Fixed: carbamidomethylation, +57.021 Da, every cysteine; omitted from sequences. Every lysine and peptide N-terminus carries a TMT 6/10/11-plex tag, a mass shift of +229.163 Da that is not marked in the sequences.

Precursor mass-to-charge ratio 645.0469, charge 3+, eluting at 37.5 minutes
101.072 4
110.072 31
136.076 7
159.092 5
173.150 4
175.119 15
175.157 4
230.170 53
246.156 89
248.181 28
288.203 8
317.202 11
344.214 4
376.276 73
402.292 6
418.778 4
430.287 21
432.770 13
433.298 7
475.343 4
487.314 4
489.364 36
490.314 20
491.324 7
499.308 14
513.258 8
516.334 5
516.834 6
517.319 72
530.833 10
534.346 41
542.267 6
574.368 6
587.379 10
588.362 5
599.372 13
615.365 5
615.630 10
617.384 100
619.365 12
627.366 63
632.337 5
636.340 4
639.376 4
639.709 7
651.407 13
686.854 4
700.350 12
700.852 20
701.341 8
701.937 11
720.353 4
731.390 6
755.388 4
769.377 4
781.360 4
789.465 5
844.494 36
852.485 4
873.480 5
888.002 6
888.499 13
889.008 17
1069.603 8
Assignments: y1 at 175.12; y2 at 246.16; y6 at 632.34; y8 at 873.48; y10 at 1069.60; b1 at 344.21; b3++ at 432.77; b5++ at 530.83; b6++ at 587.38; b7++ at 651.41; b11++ at 844.49; p-NH3+++ at 639.38; Imm-Q at 101.07; Imm-Y at 136.08; whole tag at 230.17; p-NH3+++ 13C at 639.71
Candidate: NYKPVLQTIGDAR, 99%
Mods: only the fixed ones
Chemical formula: C81[13C]8H147N21[15N]2O24
Precursor error: -0.5 ppm
Neutral mass: 1932.119 Da

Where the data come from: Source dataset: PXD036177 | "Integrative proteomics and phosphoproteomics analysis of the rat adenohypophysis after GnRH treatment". Sample source (organism): Rattus norvegicus. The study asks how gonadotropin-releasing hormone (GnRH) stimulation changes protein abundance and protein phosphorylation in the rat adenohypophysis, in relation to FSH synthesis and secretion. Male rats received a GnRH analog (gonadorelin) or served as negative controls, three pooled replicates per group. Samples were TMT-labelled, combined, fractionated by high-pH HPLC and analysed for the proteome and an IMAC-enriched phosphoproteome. Conditions of this sample: material: adenohypophysis; multiplexed conditions: negative control and GnRH (gonadorelin) treated. Proteolytic enzyme: trypsin. Instrument = Q Exactive HF; fragmentation = HCD.